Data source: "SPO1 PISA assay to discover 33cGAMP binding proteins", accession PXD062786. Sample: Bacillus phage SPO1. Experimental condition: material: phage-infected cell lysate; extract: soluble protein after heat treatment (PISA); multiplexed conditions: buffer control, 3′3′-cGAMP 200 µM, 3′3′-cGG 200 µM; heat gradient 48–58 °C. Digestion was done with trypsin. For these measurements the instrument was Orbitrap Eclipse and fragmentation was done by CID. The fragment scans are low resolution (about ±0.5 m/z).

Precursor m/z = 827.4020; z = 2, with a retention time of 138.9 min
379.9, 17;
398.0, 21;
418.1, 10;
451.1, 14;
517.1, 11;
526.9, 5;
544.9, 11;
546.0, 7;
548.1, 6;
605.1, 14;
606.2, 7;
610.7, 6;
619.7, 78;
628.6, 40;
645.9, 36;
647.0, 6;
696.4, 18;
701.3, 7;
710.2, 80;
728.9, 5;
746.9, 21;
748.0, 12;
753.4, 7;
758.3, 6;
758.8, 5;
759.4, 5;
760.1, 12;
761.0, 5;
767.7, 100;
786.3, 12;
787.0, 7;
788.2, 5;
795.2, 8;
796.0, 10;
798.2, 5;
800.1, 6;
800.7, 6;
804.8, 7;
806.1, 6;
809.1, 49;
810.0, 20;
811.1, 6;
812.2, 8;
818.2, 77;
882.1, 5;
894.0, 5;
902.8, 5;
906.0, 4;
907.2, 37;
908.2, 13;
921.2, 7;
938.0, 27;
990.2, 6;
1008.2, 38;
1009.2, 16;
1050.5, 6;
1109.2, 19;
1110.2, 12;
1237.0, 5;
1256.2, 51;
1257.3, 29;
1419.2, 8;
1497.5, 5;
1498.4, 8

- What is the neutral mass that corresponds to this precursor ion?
  That works out to 1652.789 Da: (m/z − 1.00728) × 2.

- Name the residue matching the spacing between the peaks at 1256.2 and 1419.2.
  gap=163.0; residue=tyrosine (Y); residue mass=163.1

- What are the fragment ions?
  398.0 [y3 +YDT] | 544.9 [y4 +M[Oxidation]] | 645.9 [y5 +T] | 746.9 [y6 +T] | 894.0 [y7 +F] | 418.1 [b1 +[TMTpro]-L] | 517.1 [b2 +V] | 760.1 [b4 +EN] | 907.2 [b5 +F] | 1109.2 [b7 +TT] | 1256.2 [b8 +M[Oxidation]] | 1419.2 [b9 +Y] | 379.9 [y3-H2O] | 526.9 [y4-H2O] | 728.9 [y6-H2O] | 1008.2 [y8 or b6] | 818.2 [precursor-H2O 2+] | 647.0 [y5 isotope] | 748.0 [y6 isotope] | 761.0 [b4 isotope] | 908.2 [b5 isotope] | 1110.2 [b7 isotope] | 1257.3 [b8 isotope]

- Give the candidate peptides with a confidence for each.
  [TMTpro]-LVENFTTM[Oxidation]YDT
Reliability: near certain, 99%

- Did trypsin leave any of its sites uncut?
  Missed cleavages: none.

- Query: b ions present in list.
  b1, b2, b4, b5, b7, b8 and b9.